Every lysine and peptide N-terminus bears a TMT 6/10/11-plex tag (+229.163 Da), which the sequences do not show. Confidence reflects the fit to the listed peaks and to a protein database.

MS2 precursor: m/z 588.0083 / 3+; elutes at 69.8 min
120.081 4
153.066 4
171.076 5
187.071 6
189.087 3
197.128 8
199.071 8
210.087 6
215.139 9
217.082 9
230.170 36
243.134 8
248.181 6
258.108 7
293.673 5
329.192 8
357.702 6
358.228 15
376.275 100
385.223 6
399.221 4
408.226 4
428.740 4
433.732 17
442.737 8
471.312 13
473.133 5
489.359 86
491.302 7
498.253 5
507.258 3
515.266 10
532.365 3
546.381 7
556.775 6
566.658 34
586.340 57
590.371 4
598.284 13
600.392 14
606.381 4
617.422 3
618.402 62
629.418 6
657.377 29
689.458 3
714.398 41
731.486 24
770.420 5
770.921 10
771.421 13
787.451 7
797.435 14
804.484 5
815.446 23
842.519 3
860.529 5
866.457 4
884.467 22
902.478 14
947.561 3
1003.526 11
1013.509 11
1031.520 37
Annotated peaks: 376.275 is y1 +K | 489.359 is y2 +L | 618.402 is y3 +E | 731.486 is y4 +L | 860.529 is y5 +E | 947.561 is y6 +S | 358.228 is b1 +Q | 471.312 is b2 +L | 586.340 is b3 +D | 657.377 is b4 +A | 714.398 is b5 +G | 815.446 is b6 +T | 902.478 is b7 +S | 1031.520 is b8 +E | 600.392 is y3-H2O | 842.519 is y5-H2O | 797.435 is b6-H2O | 884.467 is b7-H2O | 1013.509 is b8-H2O | 787.451 is a6 | 1003.526 is a8 | 171.076 is int TS-H2O | 187.071 is int DA | 189.087 is int TS | 199.071 is int SE-H2O | 215.139 is int EL-CO | 217.082 is int SE | 243.134 is int EL | 230.170 is intact tag
Match: QLDAGTSELELK
ID confidence: very likely
Formula: C71[13C]8H134N16[15N]2O26; Calculated monoisotopic mass: 1760.9926 Da; Precursor error: +5.9 ppm; Bonds covered: 11 of 11; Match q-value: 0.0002; Stretches of unproven order: none

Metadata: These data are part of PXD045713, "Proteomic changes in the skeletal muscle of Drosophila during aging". Species: Drosophila melanogaster. Protein cleavage by trypsin. Mass spectrometer Orbitrap Fusion, fragmentation HCD.